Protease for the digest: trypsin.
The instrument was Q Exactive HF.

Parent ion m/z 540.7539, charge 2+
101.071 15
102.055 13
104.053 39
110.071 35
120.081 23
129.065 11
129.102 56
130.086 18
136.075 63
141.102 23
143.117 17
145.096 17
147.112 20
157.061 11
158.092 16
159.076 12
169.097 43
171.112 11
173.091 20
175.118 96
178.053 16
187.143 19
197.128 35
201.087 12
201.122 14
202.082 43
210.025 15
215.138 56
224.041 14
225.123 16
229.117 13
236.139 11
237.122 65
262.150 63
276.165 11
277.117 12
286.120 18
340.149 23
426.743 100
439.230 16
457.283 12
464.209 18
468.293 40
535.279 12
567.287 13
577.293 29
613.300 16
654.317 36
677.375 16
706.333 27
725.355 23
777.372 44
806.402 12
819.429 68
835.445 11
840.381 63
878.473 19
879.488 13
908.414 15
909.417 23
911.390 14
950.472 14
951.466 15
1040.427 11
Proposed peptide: ATMAELSDSR (prob. 99%)
Molecular formula: C42H73N13O18S | Theoretical neutral mass: 1079.4917 Da | Error: +1.4 ppm | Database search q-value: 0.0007 | Stretches of unproven order: A1-T2, S7-D8
Peaks accounted for: 175.118 y1; 262.150 y2; 464.209 y4; 577.293 y5; 706.333 y6; 777.372 y7; 908.414 y8; 173.091 b2; 158.092 y1-NH3; 286.120 b3-H2O; 145.096 a2; 102.055 Imm-E; 104.053 Imm-M